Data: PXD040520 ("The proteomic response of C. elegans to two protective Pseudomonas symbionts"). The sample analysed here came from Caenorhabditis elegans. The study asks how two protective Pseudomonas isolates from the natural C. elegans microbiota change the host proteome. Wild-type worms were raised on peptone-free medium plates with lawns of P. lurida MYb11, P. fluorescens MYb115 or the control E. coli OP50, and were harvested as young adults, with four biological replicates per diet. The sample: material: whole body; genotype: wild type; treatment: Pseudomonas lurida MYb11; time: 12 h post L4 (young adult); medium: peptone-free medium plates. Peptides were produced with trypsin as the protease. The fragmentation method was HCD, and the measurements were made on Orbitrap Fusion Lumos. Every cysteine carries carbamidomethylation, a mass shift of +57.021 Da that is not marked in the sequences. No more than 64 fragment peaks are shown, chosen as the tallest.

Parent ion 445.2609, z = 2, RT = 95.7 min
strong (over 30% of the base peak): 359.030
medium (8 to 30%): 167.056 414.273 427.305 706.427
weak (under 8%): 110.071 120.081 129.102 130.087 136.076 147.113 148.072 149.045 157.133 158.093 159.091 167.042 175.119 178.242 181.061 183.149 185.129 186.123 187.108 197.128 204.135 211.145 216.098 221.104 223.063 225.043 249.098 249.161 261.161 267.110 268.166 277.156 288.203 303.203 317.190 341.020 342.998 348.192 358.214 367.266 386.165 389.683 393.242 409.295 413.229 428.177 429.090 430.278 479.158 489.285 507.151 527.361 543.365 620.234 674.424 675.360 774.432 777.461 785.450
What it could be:
* SQFLPLGK [high]
Modifications: none
Precursor mass error: +0.4 ppm
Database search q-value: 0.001
Source protein: MYND-type domain-containing protein (pdcd-2, Q21826)
Organism: Caenorhabditis elegans
Neutral mass: 888.507 Da
Residues whose order the peaks leave open: S1-Q2, P5-L6
Fragment matches: y4 414.273 | b2 216.098 | y6 674.424 | y2 204.135 | y1-H2O 129.102 | y1 147.113 | y2-NH3 187.108 | y5 527.361 | y1-NH3 130.087 | y7-NH3 785.450 | imm F 120.081 | y2-H2O 186.123